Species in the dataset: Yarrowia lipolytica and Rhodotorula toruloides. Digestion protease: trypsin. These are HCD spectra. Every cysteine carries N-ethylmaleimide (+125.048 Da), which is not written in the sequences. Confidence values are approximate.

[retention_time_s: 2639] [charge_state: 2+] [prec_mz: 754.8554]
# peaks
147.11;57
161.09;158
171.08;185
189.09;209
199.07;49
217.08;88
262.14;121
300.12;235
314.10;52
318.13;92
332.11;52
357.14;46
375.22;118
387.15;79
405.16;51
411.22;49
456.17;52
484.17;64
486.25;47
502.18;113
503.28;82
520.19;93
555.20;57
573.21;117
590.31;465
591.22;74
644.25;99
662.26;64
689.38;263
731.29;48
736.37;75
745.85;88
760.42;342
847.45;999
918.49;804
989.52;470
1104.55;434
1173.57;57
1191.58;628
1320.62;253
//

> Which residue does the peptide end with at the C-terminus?
K, that is, lysine.

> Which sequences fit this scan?
TSESDAASAVSQLDK 99%

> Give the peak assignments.
147.11: y1+, 262.14: y2+, 375.22: y3+, 503.28: y4+, 590.31: y5+, 689.38: y6+, 760.42: y7+, 847.45: y8+, 918.49: y9+, 989.52: y10+, 1104.55: y11+, 1191.58: y12+, 1320.62: y13+, 189.09: b2+, 318.13: b3+, 405.16: b4+, 520.19: b5+, 591.22: b6+, 662.26: b7+, 486.25: y4-NH3+, 1173.57: y12-H2O+, 171.08: b2-H2O+, 300.12: b3-H2O+, 387.15: b4-H2O+, 502.18: b5-H2O+, 573.21: b6-H2O+, 644.25: b7-H2O+, 731.29: b8-H2O+, 161.09: a2+, 745.85: precursor-H2O++, 199.07: internal SE-H2O, 217.08: internal SE, 314.10: internal ESD-H2O, 332.11: internal ESD